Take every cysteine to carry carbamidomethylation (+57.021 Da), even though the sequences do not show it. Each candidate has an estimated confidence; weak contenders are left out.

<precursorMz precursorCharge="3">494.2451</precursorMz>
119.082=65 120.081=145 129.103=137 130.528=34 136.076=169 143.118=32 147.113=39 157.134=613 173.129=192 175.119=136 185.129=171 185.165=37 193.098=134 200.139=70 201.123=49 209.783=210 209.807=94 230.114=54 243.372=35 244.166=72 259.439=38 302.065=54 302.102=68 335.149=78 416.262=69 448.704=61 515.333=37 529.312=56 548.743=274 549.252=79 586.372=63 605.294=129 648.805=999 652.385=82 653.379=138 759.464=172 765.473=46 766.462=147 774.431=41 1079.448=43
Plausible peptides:
  ALSIAEFREECR | very high, 99%
Modifications: only the fixed ones
Precursor mass error: -0.4 ppm
Share of listed intensity explained: 57%
Backbone bonds with an ion: 6 of 11
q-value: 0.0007
Species: Liquorilactobacillus hordei
Measured neutral mass: 1479.713 Da
Order not fixed by the main ion series: A1-L2, A5-E6, F7-E10
Annotation: imm F (120.081), a2 (157.134), internal LS-CO (173.129), y1 (175.119), b2 (185.129), internal LS (201.123), a3 (244.166), y2 (335.149), y6(2+) (448.704), y8(2+) (548.743), y9(2+) (605.294), y10(2+) (648.805), y8-NH3 (1079.448)

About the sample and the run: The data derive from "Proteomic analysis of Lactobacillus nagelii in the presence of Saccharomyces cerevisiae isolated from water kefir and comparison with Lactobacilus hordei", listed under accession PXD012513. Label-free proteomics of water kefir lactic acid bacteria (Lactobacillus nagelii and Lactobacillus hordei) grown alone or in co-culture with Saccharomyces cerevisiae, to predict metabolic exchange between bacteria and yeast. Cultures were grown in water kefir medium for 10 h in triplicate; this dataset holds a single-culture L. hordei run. Sample details: organism: Liquorilactobacillus hordei; strain: TMW 1.1822; material: whole culture cells; treatment: none (single culture); time: 10 hour; medium: water kefir medium. Proteolytic enzyme: trypsin. The instrument in this experiment was Q Exactive HF; ions were fragmented by HCD.